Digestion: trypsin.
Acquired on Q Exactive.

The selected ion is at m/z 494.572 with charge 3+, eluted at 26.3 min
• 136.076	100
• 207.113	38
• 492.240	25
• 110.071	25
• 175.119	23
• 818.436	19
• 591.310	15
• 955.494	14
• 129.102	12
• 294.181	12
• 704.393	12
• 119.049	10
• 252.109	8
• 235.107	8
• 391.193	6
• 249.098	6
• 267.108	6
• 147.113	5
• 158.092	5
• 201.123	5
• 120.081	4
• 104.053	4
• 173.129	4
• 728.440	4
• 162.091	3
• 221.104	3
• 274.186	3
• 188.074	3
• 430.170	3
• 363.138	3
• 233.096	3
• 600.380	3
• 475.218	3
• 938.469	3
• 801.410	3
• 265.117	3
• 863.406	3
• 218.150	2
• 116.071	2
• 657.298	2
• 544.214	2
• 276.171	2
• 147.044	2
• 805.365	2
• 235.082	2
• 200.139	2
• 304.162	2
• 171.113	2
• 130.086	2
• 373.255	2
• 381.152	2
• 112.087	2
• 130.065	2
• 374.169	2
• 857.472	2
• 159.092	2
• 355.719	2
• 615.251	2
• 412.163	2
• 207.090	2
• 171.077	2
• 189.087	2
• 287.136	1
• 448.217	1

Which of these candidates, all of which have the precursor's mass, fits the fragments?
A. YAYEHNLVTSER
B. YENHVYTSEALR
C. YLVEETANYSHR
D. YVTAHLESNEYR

A. Matched b and y fragment ions: 9 for A, 2 for B, 1 for C and 1 for D.

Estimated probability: 0.99
Marked peaks:
  136.076 imm(Y)
  207.113 a2
  492.240 y4
  110.071 imm(H)
  175.119 y1
  818.436 y7
  591.310 y5
  955.494 y8
  704.393 y6
  252.109 int(HN)
  235.107 b2
  391.193 y3
  249.098 int(EH-H2O)
  267.108 int(EH)
  158.092 y1-NH3
  201.123 int(VT)
  173.129 int(VT-CO)
  430.170 int(YEH)
  475.218 y4-NH3
  938.469 y8-NH3
  801.410 y7-NH3
  544.214 int(YEHN)
  304.162 y2
  381.152 b6-NH3++
  112.087 imm(R-NH3)
  374.169 y3-NH3
  412.163 int(YEH-H2O)
  171.077 int(TS-H2O)
  189.087 int(TS)
  287.136 y2-NH3